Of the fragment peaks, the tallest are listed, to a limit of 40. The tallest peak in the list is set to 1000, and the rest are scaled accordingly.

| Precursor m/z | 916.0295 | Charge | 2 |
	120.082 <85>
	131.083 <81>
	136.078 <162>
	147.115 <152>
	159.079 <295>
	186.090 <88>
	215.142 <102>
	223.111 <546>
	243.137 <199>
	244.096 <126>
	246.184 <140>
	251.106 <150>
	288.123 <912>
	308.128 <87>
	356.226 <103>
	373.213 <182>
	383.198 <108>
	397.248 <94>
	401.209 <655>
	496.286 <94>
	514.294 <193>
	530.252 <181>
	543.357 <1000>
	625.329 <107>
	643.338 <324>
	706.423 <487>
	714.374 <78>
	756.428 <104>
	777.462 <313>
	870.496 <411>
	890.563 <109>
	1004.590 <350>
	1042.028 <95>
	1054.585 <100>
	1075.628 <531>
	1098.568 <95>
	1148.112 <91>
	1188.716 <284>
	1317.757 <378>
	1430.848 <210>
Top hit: SAEIIEIANLAYPSIVK (99%)
PTMs: none | Elemental formula: C84H139N19O26 | Theoretical neutral mass: 1830.0139 Da | Error: +16.7 ppm | Matched intensity: 78% | Bond coverage: 12 of 16 | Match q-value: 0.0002 | Source protein: 3-hydroxy-3-methylglutaryl coenzyme A reductase (RAK27_11090, A0AAW9K3U0) | Protein's organism: Carnobacterium maltaromaticum | Precursor neutral mass: 1830.044 Da
Fragment annotation:
	120.082 <85> (none)
	131.083 <81> (a2)
	136.078 <162> (immonium Y)
	147.115 <152> (y1)
	159.079 <295> (b2)
	186.090 <88> (int(AN))
	215.142 <102> (int(EI-CO))
	223.111 <546> (none)
	243.137 <199> (int(EI))
	244.096 <126> (none)
	246.184 <140> (y2)
	251.106 <150> (none)
	288.123 <912> (b3)
	308.128 <87> (none)
	356.226 <103> (none)
	373.213 <182> (a4)
	383.198 <108> (b4-H2O)
	397.248 <94> (int(PSIV))
	401.209 <655> (b4)
	496.286 <94> (b5-H2O)
	514.294 <193> (b5)
	530.252 <181> (none)
	543.357 <1000> (y5)
	625.329 <107> (b6-H2O)
	643.338 <324> (b6)
	706.423 <487> (y6)
	714.374 <78> (none)
	756.428 <104> (b7)
	777.462 <313> (y7)
	870.496 <411> (none)
	890.563 <109> (none)
	1004.590 <350> (y9)
	1042.028 <95> (none)
	1054.585 <100> (b10)
	1075.628 <531> (y10)
	1098.568 <95> (none)
	1148.112 <91> (none)
	1188.716 <284> (y11)
	1317.757 <378> (y12)
	1430.848 <210> (y13)

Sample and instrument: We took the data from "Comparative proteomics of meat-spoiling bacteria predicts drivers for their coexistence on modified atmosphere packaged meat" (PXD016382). Recorded for this sample: material: bacterial cells; medium: meat simulation medium; time: exponential growth phase. Protein cleavage by trypsin. These are HCD spectra acquired on Q Exactive HF-X.